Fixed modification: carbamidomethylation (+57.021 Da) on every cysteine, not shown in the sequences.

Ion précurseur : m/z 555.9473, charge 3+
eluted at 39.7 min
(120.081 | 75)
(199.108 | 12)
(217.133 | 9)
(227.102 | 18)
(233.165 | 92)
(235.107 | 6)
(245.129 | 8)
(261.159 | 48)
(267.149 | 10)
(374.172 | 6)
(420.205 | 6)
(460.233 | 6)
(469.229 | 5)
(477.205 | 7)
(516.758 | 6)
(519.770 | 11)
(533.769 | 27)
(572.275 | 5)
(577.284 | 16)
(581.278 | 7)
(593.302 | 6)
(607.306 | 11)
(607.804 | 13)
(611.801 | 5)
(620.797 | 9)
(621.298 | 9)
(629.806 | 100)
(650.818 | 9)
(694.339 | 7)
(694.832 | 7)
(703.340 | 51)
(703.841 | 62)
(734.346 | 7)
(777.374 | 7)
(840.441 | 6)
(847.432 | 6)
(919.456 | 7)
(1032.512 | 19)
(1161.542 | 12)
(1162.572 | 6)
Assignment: LFFPEGGALKEHFSS (very strong, 99%)
Formula: C79H112N18O22
Monoisotopic mass: 1664.8199 Da
Intensity explained: 81%
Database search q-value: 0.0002
Precursor neutral mass: 1664.820 Da
Specificity: one end was not made by the enzyme
Residues the ladder does not order: L1-F2, G6-A8, K10-E11, H12-S15
Matched peaks: 120.081: Imm-F | 199.108: int(PE-28) | 217.133: int(FP-28) | 227.102: int(PE) | 233.165: a2 | 235.107: int(FS) | 245.129: int(FP) | 261.159: b2 | 374.172: int(FPE) | 420.205: y12(3+) | 469.229: y13(3+) | 477.205: y4 | 516.758: y10(2+) | 572.275: y11-18(2+) | 581.278: y11(2+) | 620.797: y12-18(2+) | 621.298: y12-17(2+) | 629.806: y12(2+) | 694.339: y13-18(2+) | 694.832: y13-17(2+) | 703.340: y13(2+) | 703.841: y13(2+) M+1 | 734.346: y6 | 847.432: y7 | 1032.512: y10 | 1161.542: y11

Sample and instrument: Recorded for this sample: run type: standard; material: synthetic tryptic peptide pool. Spectra were acquired by HCD fragmentation; the instrument was Orbitrap Fusion ETD. No biological sample was used; the peptides were synthesised.